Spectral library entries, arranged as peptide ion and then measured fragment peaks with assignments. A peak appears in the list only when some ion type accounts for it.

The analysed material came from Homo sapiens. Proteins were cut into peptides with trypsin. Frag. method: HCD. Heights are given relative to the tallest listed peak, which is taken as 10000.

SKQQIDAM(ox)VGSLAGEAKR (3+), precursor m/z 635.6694
173.128, 1918 internal SL-CO
175.119, 4225 y1+
201.123, 2044 internal SL
216.134, 2541 b2+
344.193, 985 b3+
416.238, 816 y8++
444.748, 879 y9++
472.246, 612 b4+
494.283, 747 y10++
560.315, 10000 y5+
585.334, 1105 b5+
614.330, 896 y6-NH3+
629.995, 759 p-NH3+++
631.351, 8960 y6+
660.829, 1922 y13++
700.361, 1197 b6+
717.372, 1165 y14++
744.438, 3578 y7+
771.399, 2001 b7+
831.468, 3483 y8+
836.916, 1878 y16-NH3++
845.439, 1144 y16++
888.492, 8976 y9+
918.431, 2862 b8+
987.562, 2462 y10+
1143.548, 819 b11-H2O+
Probability correct: 0.99

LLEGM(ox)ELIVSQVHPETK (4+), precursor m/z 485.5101
110.072, 1096 imm(H)
129.103, 606 y1-H2O+
199.180, 5106 a2+
227.175, 2261 b2+
248.160, 4292 y2+
297.156, 1004 y5-H2O++
316.096, 2050 internal EGM(ox)-H2O
334.107, 2217 internal EGM(ox)
410.720, 499 y7-H2O++
411.212, 1326 y7-NH3++
413.242, 479 b4+
447.192, 657 internal LEGM(ox)
452.223, 1996 internal SQVH
463.146, 613 internal EGM(ox)E
463.240, 7183 y8++
474.256, 10000 y4+
496.276, 637 b5-CH4SO+
512.775, 5823 y9++
560.275, 1576 b5+
569.317, 2295 y10++
593.304, 1488 y5-H2O+
611.316, 3834 y5+
625.319, 1889 b6-CH4SO+
661.322, 600 a6+
671.311, 1172 b6-H2O+
689.318, 6041 b6+
710.375, 3351 y6+
802.399, 1614 b7+
821.419, 544 y7-NH3+
838.443, 1243 y7+
925.472, 8538 y8+
1024.547, 2011 y9+
1137.637, 466 y10+
Probability correct: 0.99